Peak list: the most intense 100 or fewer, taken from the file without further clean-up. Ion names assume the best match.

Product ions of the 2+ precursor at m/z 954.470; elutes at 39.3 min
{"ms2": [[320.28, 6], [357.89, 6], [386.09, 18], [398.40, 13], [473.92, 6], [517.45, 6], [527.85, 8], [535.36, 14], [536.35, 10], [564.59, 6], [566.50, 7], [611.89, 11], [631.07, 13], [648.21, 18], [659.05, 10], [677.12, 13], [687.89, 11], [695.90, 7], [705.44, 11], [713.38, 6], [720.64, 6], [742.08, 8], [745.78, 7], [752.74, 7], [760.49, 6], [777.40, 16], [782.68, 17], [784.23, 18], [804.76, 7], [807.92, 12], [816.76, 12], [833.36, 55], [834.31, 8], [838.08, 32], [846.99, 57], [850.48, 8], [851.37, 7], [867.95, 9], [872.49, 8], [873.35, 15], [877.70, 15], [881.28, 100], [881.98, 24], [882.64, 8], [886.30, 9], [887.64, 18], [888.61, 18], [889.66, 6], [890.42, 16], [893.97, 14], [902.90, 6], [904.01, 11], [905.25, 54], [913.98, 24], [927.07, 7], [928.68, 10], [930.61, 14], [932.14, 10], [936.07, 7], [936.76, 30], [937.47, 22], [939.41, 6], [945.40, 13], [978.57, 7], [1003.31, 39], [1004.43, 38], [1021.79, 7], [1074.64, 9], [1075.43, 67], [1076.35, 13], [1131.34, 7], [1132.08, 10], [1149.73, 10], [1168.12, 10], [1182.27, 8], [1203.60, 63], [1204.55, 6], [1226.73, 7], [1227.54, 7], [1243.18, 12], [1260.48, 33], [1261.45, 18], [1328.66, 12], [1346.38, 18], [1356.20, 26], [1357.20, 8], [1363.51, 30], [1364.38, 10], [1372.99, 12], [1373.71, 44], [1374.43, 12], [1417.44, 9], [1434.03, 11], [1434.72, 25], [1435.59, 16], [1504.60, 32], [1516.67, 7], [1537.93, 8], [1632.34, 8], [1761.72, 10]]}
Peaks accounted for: 535.36 y4; 648.21 y5; 777.40 y6; 905.25 y7; 1004.43 y8; 1075.43 y9; 1203.60 y10; 1363.51 y11; 1434.72 y12; 846.99 y14 2+; 473.92 b4; 833.36 b7; 1003.31 b9; 1131.34 b10; 1260.48 b11; 1373.71 b12; 1504.60 b13; 1761.72 b15; 881.28 b15 2+; 386.09 y3-H2O; 886.30 b8-H2O; 677.12 a6; 945.40 parent-H2O 2+; 834.31 b7 isotope; 1076.35 y9 isotope; 1204.55 y10 isotope; 1261.45 b11 isotope; 1364.38 y11 isotope; 1435.59 y12 isotope
Possible identities:
1. SKEEAC[+57.0215]KAVQEIMQEK, probability 99%
Molecular formula: C78H134N22O29S2
Calculated mass: 1906.9128 Da
Organism: Homo sapiens
Observed mass: 1906.925 Da
Residues the ladder does not order: S1-K2, Q14-E15

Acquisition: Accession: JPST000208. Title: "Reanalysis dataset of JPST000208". Material from Homo sapiens was analysed. The sample: material: cultured cells; health: colorectal cancer; mixed cell lines: SW480 (non-metastatic) and SW620 (metastatic). Digestion of the proteins employed trypsin. The spectra were recorded on LTQ Orbitrap Velos. Low-resolution MS/MS; allow 0.5 m/z on fragment masses.